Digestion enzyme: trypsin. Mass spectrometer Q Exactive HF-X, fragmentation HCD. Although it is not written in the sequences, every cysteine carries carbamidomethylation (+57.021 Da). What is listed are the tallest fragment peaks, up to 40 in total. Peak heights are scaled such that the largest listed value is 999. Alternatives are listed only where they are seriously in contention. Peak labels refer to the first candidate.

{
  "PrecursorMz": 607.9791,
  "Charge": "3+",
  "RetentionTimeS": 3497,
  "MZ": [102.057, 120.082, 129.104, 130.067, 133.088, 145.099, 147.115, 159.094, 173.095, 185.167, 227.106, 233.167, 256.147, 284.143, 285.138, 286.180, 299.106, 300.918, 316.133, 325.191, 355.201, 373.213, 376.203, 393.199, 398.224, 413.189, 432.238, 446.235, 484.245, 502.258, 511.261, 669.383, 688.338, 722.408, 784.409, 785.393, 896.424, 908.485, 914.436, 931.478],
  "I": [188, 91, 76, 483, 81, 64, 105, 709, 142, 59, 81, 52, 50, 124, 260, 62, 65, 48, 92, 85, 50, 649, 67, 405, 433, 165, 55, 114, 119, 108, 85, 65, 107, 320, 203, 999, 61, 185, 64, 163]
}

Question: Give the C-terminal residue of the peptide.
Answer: K = lysine.

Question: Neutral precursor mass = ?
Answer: Take the m/z, subtract 1.00728, multiply what remains by 3, and you get 1820.915 Da.

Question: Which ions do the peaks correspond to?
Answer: 147.115: y1; 373.213: y3; 502.258: y4; 688.338: y5; 785.393: y6; 393.199: y6++; 914.436: y7; 285.138: b2; 398.224: b3; 722.408: b6; 908.485: b7; 129.104: y1-H2O; 355.201: y3-H2O; 484.245: y4-H2O; 896.424: y7-H2O; 446.235: b7-NH3++; 227.106: int. EP; 256.147: int. PW-CO; 284.143: int. PW; 316.133: int. WE; 325.191: int. PLN; 413.189: int. WEP; 102.057: immonium E; 120.082: immonium F; 159.094: immonium W

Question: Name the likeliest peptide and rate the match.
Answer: {"FHLPLNWEPWEPEK": "confident, 99%"}